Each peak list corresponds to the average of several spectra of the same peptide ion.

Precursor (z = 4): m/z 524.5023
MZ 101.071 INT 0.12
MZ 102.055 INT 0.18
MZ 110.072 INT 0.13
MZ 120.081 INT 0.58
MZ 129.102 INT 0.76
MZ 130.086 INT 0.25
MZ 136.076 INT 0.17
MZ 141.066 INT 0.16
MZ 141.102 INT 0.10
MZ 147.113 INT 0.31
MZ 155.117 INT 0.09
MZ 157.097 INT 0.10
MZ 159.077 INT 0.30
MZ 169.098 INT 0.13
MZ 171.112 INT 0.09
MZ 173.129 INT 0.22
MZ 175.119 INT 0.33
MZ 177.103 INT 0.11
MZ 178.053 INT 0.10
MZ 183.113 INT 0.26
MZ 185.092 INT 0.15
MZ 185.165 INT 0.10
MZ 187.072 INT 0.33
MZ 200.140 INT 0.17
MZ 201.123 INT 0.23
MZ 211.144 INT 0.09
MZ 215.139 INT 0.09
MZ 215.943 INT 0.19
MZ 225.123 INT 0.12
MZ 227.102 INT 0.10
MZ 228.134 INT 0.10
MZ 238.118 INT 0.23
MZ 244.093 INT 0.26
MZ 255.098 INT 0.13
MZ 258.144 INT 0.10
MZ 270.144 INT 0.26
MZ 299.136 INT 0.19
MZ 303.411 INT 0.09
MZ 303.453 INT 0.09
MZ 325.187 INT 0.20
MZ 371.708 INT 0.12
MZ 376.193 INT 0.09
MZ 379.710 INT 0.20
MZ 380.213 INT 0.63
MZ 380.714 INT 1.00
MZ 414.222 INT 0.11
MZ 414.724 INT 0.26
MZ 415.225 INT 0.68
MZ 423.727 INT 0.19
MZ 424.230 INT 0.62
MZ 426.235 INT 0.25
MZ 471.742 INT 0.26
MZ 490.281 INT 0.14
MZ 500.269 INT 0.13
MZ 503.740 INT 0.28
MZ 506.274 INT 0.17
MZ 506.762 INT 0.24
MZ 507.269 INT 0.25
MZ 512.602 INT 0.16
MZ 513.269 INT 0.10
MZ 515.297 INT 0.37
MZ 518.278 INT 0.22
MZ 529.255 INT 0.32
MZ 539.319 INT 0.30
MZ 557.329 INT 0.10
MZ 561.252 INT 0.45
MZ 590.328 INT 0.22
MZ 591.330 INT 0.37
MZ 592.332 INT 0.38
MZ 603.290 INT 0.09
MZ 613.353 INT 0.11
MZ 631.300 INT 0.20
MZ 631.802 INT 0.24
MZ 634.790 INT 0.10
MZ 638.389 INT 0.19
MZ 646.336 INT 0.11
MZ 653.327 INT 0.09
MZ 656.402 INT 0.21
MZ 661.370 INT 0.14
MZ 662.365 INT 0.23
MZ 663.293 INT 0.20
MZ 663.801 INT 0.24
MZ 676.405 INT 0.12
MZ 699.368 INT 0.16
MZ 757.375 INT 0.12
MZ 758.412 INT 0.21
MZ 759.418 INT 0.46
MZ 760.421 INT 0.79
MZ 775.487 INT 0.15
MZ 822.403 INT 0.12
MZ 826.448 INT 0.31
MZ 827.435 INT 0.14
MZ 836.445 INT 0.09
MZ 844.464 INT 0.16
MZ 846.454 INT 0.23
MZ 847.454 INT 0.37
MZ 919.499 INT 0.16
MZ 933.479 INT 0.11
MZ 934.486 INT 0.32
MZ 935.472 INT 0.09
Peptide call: NIKVDEAGFDAAM[Oxidation]EEQRR [highly likely]
Formula: C86H139N27O32S | Calculated monoisotopic mass: 2093.9800 Da | Bond coverage: 7 of 17
Fragment matches:
175.119 y1 +R
503.740 y8^2
561.252 y9^2 +D
634.790 y10^2 +F
663.293 y11^2 +G
228.134 b2 +NI
699.368 b6
827.435 b8 +AG
414.222 b8^2
471.742 y8-64^2
529.255 y9-64^2
631.300 y11-64^2
200.140 a2
101.071 imm(Q)
102.055 imm(E)
120.081 imm(F)
631.802 y11-64^2 M+1
663.801 y11^2 M+1

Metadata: The sample was obtained from Escherichia coli. The experiment used HCD for fragmentation.